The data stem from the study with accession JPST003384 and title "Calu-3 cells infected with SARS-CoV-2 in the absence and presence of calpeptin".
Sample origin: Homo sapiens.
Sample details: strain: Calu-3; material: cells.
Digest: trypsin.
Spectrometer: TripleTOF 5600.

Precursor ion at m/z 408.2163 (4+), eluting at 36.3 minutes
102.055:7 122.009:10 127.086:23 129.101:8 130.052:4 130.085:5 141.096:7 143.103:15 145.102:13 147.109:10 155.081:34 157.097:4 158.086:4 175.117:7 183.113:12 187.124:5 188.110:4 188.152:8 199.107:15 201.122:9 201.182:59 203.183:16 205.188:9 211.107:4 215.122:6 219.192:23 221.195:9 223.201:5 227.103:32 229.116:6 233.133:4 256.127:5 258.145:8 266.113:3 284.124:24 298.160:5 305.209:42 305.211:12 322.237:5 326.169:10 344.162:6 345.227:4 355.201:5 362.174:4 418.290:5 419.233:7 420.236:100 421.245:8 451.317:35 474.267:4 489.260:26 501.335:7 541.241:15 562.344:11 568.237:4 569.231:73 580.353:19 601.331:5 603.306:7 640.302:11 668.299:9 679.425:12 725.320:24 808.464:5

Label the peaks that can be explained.
451.317: y1, 580.353: y2, 679.425: y3, 808.464: y4, 420.236: b1, 569.231: b2, 668.299: b3, 725.320: b4, 562.344: y2-H2O, 541.241: a2, 640.302: a3, 266.113: int GPE-H2O, 284.124: int GPE, 326.169: int PEV, 102.055: Imm-E, 305.209: tag ion

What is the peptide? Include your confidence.
(itraq8)-DC(mmts)VGPEVEK(itraq8) 99%

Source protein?
Phosphoglycerate kinase 1 (PGK1, P00558), residues 98 to 106.

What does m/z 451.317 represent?
m/z 451.317: y1, the last residue (K), charge 1+.

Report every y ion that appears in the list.
y1, y2, y3 and y4.

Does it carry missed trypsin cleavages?
Zero.